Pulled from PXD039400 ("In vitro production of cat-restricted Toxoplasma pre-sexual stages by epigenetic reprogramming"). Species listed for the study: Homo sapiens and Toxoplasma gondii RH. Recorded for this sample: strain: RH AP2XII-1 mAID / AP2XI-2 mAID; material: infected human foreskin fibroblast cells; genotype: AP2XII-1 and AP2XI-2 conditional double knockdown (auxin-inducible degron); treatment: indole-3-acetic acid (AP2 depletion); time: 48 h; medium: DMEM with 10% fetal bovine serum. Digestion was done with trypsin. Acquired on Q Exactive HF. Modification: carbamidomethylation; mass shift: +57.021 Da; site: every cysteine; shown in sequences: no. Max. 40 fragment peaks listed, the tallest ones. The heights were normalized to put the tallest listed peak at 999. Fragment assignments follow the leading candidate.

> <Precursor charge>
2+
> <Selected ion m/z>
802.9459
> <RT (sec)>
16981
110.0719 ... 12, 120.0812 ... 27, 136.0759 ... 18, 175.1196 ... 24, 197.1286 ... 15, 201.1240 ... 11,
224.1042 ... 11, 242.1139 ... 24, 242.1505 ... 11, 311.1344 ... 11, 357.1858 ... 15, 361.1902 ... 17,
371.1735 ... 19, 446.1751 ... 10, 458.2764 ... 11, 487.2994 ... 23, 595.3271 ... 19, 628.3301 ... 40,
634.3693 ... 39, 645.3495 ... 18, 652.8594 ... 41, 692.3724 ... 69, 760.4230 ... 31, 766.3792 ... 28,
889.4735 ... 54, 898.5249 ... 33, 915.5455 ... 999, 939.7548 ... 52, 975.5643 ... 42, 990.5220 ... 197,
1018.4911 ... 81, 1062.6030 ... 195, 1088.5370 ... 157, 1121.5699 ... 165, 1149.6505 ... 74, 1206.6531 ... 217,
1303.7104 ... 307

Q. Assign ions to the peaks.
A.
y1 +R	175.1196
y5	487.2994
y6 +F	634.3693
y9 +PAL	915.5455
y9 2+	458.2764
y10 +F	1062.6030
y11 +S	1149.6505
y12 +G	1206.6531
y13 +P	1303.7104
y9-NH3	898.5249
y12-NH3 2+	595.3271
b2-H2O	197.1286
SPG-H2O internal	224.1042
SPG internal	242.1139
ALG internal	242.1505
imm F	120.0812

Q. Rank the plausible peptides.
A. LTSPGSFPALFAALGR
Confidence in the match: very strong
Alternatives: n/a

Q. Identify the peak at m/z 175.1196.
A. The ion y1 accounts for m/z 175.1196: the last residue (R), charge 1+.

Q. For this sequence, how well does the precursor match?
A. The error is +3.1 ppm relative to the theoretical m/z of 802.9434.